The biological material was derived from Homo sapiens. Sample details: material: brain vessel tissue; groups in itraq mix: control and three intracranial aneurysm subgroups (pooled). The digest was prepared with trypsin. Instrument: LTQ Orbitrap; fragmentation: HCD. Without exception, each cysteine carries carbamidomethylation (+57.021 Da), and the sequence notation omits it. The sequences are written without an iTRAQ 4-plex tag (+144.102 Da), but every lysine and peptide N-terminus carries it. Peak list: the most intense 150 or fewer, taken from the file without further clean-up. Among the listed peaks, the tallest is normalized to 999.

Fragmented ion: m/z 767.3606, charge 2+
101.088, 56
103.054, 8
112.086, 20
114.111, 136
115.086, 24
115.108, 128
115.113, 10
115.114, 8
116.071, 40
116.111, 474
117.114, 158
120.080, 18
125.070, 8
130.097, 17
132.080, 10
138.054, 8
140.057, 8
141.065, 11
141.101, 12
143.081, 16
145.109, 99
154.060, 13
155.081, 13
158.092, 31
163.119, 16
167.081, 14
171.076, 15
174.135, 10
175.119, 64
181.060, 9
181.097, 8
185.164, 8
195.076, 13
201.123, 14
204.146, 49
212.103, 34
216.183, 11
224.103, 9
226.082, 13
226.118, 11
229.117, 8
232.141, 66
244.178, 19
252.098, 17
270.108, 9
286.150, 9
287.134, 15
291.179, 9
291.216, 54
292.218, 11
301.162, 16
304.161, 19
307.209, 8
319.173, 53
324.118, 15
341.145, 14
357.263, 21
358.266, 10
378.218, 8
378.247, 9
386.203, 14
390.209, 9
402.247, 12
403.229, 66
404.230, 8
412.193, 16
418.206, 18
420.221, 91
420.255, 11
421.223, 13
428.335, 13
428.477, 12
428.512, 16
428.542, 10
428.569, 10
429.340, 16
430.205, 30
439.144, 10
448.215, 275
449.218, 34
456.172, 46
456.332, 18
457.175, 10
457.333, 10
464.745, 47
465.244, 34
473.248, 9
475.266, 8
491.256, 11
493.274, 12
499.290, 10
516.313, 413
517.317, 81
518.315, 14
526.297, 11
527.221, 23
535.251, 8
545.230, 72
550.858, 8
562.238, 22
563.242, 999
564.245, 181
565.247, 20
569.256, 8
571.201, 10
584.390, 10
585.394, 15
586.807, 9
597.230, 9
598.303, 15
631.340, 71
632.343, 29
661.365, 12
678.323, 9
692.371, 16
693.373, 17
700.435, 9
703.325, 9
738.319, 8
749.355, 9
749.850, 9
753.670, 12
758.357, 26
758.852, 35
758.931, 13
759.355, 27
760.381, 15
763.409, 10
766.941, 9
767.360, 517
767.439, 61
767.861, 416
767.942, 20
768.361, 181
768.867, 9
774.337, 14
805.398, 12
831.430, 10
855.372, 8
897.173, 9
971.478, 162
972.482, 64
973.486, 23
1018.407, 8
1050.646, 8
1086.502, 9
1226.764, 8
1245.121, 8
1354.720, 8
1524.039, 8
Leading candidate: SSEDPNEDIVER
ID confidence: confident
Modifications: only the fixed ones; Chemical formula: C59[13C]3H100N17[15N]O27; Calculated mass: 1532.7076 Da; Mass error: -0.6 ppm; Matched intensity: 80%; Bonds covered: 10 of 11; From protein: Immunoglobulin J chain (JCHAIN, P01591); Protein positions: 47-58; Residues the ladder does not order: P5-N6
Peak labels:
| m/z | ion |
|---|---|
| 112.086 | immonium R-NH3 |
| 114.111 | reporter ion |
| 115.108 | reporter ion |
| 115.113 | reporter ion |
| 115.114 | reporter ion |
| 116.111 | reporter ion |
| 117.114 | reporter ion |
| 145.109 | whole tag |
| 158.092 | y1-NH3 |
| 175.119 | y1 |
| 201.123 | internal DI-CO |
| 204.146 | a1 |
| 212.103 | internal PN |
| 229.117 | internal DI |
| 232.141 | b1 |
| 286.150 | y2-H2O |
| 287.134 | y2-NH3 |
| 291.179 | a2 |
| 301.162 | b2-H2O |
| 304.161 | y2 |
| 319.173 | b2 |
| 341.145 | internal PNE |
| 386.203 | y3-NH3 |
| 403.229 | y3 |
| 404.230 | y3 isotope |
| 420.221 | a3 |
| 421.223 | a3 isotope |
| 430.205 | b3-H2O |
| 448.215 | b3 |
| 449.218 | b3 isotope |
| 456.172 | internal EDPN |
| 457.175 | internal EDPN isotope |
| 499.290 | y4-NH3 |
| 516.313 | y4 |
| 517.317 | y4 isotope |
| 535.251 | a4 |
| 545.230 | b4-H2O |
| 563.242 | b4 |
| 564.245 | b4 isotope |
| 565.247 | b4 2nd isotope |
| 569.256 | internal PNEDI |
| 631.340 | y5 |
| 632.343 | y5 isotope |
| 758.357 | precursor-H2O(2+) |
| 758.852 | precursor-NH3(2+) |
| 759.355 | precursor-NH3(2+) isotope |
| 760.381 | y6 |
| 767.360 | precursor(2+) |
| 767.861 | precursor(2+) isotope |
| 768.361 | precursor(2+) 2nd isotope |
| 768.867 | precursor(2+) 3rd isotope |
| 774.337 | b6 |
| 971.478 | y8 |
| 972.482 | y8 isotope |
| 973.486 | y8 2nd isotope |
| 1018.407 | b8 |
| 1086.502 | y9 |